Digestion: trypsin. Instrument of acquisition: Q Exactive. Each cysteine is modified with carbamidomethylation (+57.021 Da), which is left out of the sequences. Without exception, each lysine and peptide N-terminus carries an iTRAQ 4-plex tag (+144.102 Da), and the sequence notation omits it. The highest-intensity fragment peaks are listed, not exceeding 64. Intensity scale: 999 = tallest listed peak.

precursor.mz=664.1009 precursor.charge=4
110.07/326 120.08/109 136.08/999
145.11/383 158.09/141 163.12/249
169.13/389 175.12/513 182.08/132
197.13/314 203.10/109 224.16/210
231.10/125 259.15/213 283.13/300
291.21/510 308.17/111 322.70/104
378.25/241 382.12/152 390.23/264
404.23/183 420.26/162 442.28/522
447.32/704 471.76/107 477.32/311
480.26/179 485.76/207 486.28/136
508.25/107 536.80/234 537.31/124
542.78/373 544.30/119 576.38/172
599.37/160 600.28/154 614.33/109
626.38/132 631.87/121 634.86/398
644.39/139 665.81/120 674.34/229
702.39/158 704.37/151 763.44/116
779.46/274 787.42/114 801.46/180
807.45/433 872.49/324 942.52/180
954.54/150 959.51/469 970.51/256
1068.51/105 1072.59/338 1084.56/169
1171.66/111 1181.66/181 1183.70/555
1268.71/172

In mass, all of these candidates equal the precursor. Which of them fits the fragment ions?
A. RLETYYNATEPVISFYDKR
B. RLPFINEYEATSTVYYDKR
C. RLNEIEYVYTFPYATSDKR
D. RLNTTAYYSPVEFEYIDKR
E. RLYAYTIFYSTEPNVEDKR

A, peptide RLETYYNATEPVISFYDKR. Tally of matched b and y ions: 18 for A, 3 for B, 3 for C, 4 for D and 3 for E.

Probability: 0.99
Identified fragments: 120.08 F immonium, 136.08 Y immonium, 145.11 whole tag, 158.09 y1-17, 169.13 internal PV-28, 175.12 y1, 197.13 internal PV, 203.10 internal ET-28, 224.16 y2^2, 231.10 internal ET, 322.70 b4^2, 404.23 b5^2, 447.32 y2, 480.26 y6^2, 485.76 b6^2, 536.80 y7^2, 542.78 b7^2, 626.38 b4-18, 634.86 y9^2, 644.39 b4, 779.46 a5, 807.45 b5, 942.52 a6, 959.51 y6, 970.51 b6, 1072.59 y7, 1084.56 b7, 1171.66 y8, 1268.71 y9